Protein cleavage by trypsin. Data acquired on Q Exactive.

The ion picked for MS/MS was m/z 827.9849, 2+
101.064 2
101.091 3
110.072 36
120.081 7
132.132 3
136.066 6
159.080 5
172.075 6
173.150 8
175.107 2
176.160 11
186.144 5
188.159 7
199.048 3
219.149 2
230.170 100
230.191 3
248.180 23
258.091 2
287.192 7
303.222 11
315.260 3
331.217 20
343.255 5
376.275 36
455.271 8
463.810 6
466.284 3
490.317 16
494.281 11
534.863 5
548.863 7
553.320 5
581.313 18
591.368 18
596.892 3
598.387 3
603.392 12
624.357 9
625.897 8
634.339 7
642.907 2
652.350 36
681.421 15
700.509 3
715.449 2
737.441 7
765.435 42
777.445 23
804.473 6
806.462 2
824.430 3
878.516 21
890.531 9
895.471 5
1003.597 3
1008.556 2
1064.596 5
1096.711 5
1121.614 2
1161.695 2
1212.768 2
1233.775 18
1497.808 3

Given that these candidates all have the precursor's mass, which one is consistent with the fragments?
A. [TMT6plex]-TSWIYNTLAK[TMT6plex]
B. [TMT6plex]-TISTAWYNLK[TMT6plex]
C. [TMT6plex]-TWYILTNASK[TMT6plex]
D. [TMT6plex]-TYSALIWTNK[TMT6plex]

Best fit: D
Matching b and y ions: 2 for A, 3 for B, 3 for C and 12 for D.

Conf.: 99%
Interpreted peaks: 376.275 [y1] | 490.317 [y2] | 591.368 [y3] | 777.445 [y4] | 890.531 [y5] | 331.217 [b1] | 494.281 [b2] | 581.313 [b3] | 652.350 [b4] | 765.435 [b5] | 878.516 [b6] | 1064.596 [b7] | 634.339 [b4-H2O] | 303.222 [a1] | 466.284 [a2] | 553.320 [a3] | 624.357 [a4] | 737.441 [a5] | 230.170 [intact tag]